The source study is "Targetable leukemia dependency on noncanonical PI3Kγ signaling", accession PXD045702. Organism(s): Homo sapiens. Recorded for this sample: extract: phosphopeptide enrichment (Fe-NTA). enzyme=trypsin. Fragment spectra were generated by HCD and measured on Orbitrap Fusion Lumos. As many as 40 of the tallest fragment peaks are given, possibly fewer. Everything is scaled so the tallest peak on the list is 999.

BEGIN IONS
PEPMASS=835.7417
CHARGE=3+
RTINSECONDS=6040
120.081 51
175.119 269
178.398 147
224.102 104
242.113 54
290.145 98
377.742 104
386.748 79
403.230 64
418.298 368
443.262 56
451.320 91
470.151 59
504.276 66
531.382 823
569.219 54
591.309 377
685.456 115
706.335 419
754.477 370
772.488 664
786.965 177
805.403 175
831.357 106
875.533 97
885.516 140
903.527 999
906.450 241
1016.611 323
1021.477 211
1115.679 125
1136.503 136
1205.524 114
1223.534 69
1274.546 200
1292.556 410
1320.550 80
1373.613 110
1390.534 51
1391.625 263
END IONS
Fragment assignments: 175.119 -> y1, 290.145 -> y2, 403.230 -> y3, 504.276 -> y4, 591.309 -> y5, 706.335 -> y6, 805.403 -> y7, 906.450 -> y8, 1021.477 -> y9, 1136.503 -> y10, 1390.534 -> y12, 418.298 -> b1, 531.382 -> b2, 685.456 -> b4, 772.488 -> b5, 903.527 -> b6, 1016.611 -> b7, 1115.679 -> b8, 1205.524 -> y11-H3PO4, 1292.556 -> y12-H3PO4, 1391.625 -> y13-H3PO4, 754.477 -> b5-H2O, 885.516 -> b6-H2O, 875.533 -> a6, 224.102 -> PGS-H2O internal, 242.113 -> PGS internal
Putative peptide: (+304.21)-ILPGSMIVSS(+79.97)DDTVDSTIDR [60%] or (+304.21)-ILPGSMIVS(+79.97)SDDTVDSTIDR [40%]
Same sequence; the site is what is uncertain.
Taxon: Homo sapiens
Observed mass: 2504.203 Da